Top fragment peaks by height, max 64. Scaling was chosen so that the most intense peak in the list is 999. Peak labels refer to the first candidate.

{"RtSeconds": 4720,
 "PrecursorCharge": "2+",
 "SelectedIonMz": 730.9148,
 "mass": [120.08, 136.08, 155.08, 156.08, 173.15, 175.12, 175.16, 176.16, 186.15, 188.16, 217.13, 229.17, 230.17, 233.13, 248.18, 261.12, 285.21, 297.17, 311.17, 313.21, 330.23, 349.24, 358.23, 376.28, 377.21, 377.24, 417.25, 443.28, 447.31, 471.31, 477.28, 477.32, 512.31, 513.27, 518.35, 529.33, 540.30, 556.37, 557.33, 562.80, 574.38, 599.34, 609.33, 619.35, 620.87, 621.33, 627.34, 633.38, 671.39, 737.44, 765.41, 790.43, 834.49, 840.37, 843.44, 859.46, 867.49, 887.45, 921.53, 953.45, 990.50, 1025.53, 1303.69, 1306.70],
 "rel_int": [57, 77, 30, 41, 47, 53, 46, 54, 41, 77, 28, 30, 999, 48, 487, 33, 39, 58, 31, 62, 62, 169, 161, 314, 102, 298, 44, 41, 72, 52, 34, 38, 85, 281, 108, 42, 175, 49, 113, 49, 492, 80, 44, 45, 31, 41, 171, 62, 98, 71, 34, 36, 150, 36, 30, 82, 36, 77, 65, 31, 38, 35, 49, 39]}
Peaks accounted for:
- y1 +K[+229.1629], 376.28
- y2 +T, 477.32
- y3 +P, 574.38
- y4 +Y, 737.44
- y5 +P, 834.49
- y6 +S, 921.53
- b1 +[+229.1629]-F, 377.24
- b2 +Y, 540.30
- b3 +S, 627.34
- b5 +PY, 887.45
- y3-18, 556.37
- b3-18, 609.33
- a1, 349.24
- a2, 512.31
- a3, 599.34
- a5, 859.46
- immonium F, 120.08
- immonium Y, 136.08
- intact tag, 230.17
Candidate peptides:
- [+229.1629]-FYSPYPTK[+229.1629] (very high, 99%)
Formula: C66[13C]8H107N11[15N]2O17 | Bonds covered: 7 of 7 | Precursor neutral mass: 1459.815 Da | Stretches of unproven order: none

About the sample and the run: The sample was sourced from Mus musculus. Protein digestion was performed with trypsin. Tandem mass spectra were obtained on Orbitrap Fusion Lumos.